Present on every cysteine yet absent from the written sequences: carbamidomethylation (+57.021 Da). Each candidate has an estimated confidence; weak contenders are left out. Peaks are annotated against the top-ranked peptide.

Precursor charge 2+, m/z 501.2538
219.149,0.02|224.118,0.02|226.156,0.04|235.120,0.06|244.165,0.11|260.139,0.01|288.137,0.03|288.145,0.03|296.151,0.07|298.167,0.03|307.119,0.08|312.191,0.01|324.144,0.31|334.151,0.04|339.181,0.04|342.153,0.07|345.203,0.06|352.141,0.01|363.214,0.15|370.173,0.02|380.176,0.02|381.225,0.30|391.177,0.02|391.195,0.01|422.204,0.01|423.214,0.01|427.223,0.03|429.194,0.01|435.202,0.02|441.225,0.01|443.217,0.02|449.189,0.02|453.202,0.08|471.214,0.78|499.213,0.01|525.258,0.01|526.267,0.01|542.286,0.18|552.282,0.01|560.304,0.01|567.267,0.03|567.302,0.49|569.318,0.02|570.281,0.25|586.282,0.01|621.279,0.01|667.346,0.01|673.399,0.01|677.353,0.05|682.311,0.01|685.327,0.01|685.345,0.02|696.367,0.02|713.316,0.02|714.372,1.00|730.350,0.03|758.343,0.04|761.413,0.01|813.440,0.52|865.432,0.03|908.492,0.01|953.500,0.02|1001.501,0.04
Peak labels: y2-H2O (226.16) | internal HP (235.12) | y2 (244.17) | a3 (260.14) | b3 (288.14) | internal WH-CO (296.15) | internal WH (324.14) | y3-H2O (363.21) | y3 (381.23) | b4 (435.20) | internal FWH (471.21) | y4 (567.30) | internal VFWH (570.28) | b5 (621.28) | y5 (714.37) | a6 (730.35) | b6 (758.34) | y6 (813.44) | precursor (1001.50)
Possible sequences:
#1 GMVFWHPK 99%
Modified residues: none; Formula: C49H68N12O9S; Mass error: -2.2 ppm; Intensity explained: 78%; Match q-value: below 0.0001; Species: Caulobacter vibrioides; Neutral mass: 1000.493 Da; Order taken from the database: G1-M2, P7-K8

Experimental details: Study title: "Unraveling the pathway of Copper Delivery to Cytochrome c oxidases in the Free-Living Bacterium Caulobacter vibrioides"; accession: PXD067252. Sample source (organism): Caulobacter vibrioides NA1000. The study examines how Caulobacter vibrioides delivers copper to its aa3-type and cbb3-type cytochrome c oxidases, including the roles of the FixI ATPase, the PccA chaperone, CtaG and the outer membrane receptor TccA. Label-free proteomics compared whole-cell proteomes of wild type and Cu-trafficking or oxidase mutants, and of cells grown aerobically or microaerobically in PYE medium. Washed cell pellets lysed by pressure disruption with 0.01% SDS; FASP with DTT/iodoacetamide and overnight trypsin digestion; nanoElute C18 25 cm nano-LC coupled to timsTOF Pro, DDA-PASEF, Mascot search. Sample conditions: strain: NA1000; material: whole cells. Peptides were generated by digestion with trypsin. Acquisition was done on timsTOF Pro.